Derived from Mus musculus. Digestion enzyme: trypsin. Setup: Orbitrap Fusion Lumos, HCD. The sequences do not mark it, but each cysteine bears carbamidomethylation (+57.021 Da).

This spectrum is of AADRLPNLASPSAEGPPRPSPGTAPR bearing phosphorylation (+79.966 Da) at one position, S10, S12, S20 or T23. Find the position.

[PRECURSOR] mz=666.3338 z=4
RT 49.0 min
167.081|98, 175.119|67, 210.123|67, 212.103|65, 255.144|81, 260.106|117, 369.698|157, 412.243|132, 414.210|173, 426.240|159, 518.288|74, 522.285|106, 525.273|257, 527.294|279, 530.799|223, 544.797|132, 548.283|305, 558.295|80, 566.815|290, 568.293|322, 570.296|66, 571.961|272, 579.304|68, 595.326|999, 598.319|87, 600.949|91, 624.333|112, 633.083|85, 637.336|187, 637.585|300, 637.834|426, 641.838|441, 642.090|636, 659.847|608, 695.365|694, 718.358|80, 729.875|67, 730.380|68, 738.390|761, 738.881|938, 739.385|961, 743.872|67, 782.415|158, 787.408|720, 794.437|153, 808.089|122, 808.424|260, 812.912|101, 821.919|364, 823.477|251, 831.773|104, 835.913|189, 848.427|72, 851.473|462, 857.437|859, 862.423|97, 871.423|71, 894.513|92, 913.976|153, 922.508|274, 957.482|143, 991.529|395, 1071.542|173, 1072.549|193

Site = S10; peptide = AADRLPNLAS(+79.97)PSAEGPPRPSPGTAPR. Agreement with y16+++ at 525.273, y15++ at 738.881 and y16++ at 787.408 is found for S10 but not for S12. The signal assigned to y12++ at 595.326, y15++ at 738.881 and y16++ at 787.408 is compatible with S10 and not with S20. A fit to y12++ at 595.326, y15++ at 738.881 and y16++ at 787.408 is obtained with S10 and not with T23.

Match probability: 99%
Explained peaks: 175.119 [y1 +R], 782.415 [y8], 518.288 [y10++ +PR], 566.815 [y11++ +P], 595.326 [y12++ +G], 659.847 [y13++ +E], 695.365 [y14++ +A], 738.881 [y15++ +S], 787.408 [y16++ +P], 525.273 [y16+++], 414.210 [b4], 527.294 [b5 +L], 738.390 [b7 +PN], 369.698 [b7++], 851.473 [b8 +L], 426.240 [b8++], 922.508 [b9 +A], 255.144 [y2-NH3], 729.875 [y15-H2O++], 821.919 [y17-H3PO4++], 857.437 [y18-H3PO4++], 913.976 [y19-H3PO4++], 991.529 [b10-H3PO4], 544.797 [b11-H3PO4++], 823.477 [a8], 894.513 [a9], 641.838 [precursor-H3PO4++++], 212.103 [internal PN], 642.090 [precursor-H3PO4++++ isotope], 730.380 [y15-H2O++ isotope], 739.385 [y15++ isotope]